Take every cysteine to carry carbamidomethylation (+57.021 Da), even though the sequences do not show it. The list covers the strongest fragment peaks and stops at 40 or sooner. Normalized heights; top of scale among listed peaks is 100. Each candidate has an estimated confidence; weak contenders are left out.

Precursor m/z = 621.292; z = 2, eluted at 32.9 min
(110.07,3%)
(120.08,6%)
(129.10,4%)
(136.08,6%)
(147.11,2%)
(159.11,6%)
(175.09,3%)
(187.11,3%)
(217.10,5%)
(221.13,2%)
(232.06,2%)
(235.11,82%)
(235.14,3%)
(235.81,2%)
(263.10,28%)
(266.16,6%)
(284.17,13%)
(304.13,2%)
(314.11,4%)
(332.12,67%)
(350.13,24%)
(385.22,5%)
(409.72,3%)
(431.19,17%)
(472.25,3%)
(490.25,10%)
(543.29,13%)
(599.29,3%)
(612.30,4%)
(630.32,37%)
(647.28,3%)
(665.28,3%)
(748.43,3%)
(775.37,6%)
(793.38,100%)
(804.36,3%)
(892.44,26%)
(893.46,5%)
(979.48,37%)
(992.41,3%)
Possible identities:
1. DFSVYSASTHK (confidence 99%)
Calculated mass: 1240.5724 Da
Explained intensity: 91%
From protein: Hypoxia-inducible factor 1-alpha inhibitor (HIF1AN, Q9NWT6)
Residues whose order the peaks leave open: D1-F2
Fragment ions:
imm(H) 110.07
imm(F) 120.08
y1-H2O 129.10
imm(Y) 136.08
y1 147.11
internal SV-CO 159.11
internal SV 187.11
a2 235.11
b2 263.10
y2-H2O 266.16
y2 284.17
b3-H2O 332.12
b3 350.13
y3 385.22
b4-H2O 431.19
y4 472.25
y9²⁺ 490.25
y5 543.29
y6 630.32
y7-H2O 775.37
y7 793.38
y8 892.44
y9 979.48

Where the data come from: Sample: Homo sapiens. Spectra were acquired by HCD fragmentation.